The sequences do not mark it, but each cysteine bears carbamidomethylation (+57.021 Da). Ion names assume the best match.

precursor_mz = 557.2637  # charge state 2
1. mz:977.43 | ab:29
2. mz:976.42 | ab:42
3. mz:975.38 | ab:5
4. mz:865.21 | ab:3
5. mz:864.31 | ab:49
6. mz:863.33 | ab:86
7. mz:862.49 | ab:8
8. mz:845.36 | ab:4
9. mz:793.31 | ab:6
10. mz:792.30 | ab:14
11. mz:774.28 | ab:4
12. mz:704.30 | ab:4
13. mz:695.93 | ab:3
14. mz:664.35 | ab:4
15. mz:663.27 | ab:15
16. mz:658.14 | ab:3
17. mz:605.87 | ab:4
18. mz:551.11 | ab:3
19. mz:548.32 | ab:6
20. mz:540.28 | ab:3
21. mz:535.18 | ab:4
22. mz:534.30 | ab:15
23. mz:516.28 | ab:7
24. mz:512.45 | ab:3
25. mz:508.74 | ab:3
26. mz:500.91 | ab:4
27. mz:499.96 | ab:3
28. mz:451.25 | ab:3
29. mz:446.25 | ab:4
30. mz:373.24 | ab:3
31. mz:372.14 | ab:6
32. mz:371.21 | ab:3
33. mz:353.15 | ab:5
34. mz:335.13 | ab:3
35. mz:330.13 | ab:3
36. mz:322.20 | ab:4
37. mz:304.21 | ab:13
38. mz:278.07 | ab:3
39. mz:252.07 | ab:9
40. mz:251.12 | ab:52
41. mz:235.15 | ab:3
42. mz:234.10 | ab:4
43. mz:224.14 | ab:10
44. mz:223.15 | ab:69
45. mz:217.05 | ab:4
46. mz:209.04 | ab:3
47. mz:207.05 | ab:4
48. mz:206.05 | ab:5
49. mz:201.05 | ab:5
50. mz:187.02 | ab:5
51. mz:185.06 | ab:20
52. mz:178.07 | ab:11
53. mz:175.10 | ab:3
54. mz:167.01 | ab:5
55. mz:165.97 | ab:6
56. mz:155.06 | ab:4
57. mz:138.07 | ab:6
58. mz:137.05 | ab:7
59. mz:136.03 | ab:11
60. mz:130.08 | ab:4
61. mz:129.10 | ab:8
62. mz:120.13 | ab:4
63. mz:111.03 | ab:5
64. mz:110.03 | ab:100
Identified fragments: 136.03 is immonium Y, 185.06 is y1, 223.15 is a2, 251.12 is b2, 304.21 is b3-H2O, 322.20 is b3, 353.15 is y3-H2O, 371.21 is y3, 451.25 is b4, 516.28 is y4-H2O, 534.30 is y4, 535.18 is y4 iso1, 663.27 is y5, 664.35 is y5 iso1, 774.28 is y6-H2O, 792.30 is y6, 793.31 is y6 iso1, 845.36 is y7-H2O, 863.33 is y7, 864.31 is y7 iso1, 976.42 is y8, 977.43 is y8 iso1
Peptide call: HLAEEYGER[Label:13C(6)15N(4)]
P(correct): 99%
Close rivals: nothing close
Modified residues: a heavy SILAC label on R9; Molecular formula: C41[13C]6H70N10[15N]4O17; Error: +0.2 ppm; Matched intensity: 61%; Cleavages seen: 7 of 8; Taxon: Homo sapiens; Precursor neutral mass: 1112.513 Da

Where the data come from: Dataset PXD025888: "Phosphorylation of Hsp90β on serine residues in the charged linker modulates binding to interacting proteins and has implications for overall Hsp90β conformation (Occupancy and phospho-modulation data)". Origin (species): Homo sapiens. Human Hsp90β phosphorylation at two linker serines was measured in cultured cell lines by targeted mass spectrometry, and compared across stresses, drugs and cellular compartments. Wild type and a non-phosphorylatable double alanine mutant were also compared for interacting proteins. MS used: Orbitrap Fusion. Fragments were measured at unit resolution, so match them within 0.5 m/z.